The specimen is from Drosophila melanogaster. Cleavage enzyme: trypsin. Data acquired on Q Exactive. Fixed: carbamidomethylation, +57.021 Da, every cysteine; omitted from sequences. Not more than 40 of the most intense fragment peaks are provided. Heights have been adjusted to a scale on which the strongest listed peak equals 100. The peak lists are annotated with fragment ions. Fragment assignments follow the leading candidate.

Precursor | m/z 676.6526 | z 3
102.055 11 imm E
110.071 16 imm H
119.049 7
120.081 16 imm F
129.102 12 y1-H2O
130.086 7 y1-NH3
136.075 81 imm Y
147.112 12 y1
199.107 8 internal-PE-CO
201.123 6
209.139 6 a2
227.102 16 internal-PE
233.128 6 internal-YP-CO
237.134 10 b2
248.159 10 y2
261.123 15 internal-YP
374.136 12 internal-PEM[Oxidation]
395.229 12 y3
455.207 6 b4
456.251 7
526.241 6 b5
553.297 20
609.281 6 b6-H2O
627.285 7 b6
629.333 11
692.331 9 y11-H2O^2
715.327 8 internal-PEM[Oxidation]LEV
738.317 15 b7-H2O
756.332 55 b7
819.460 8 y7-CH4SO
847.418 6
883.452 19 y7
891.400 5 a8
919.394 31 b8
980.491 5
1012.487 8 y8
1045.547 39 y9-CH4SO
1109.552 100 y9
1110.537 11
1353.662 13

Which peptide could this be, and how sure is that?
HVM[Oxidation]AATEYPEM[Oxidation]LEVFTK, probability 99%

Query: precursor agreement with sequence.
The deviation from the calculated m/z of 676.6533 is -1.0 ppm.

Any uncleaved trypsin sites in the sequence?
Count: 0.

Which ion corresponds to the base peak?
Ion y9 is the peak at m/z 1109.552: the last 9 residues (PEMLEVFTK), charge 1+.

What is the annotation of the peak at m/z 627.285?
Ion b6 is the peak at m/z 627.285: the first 6 residues (HVMAAT), charge 1+.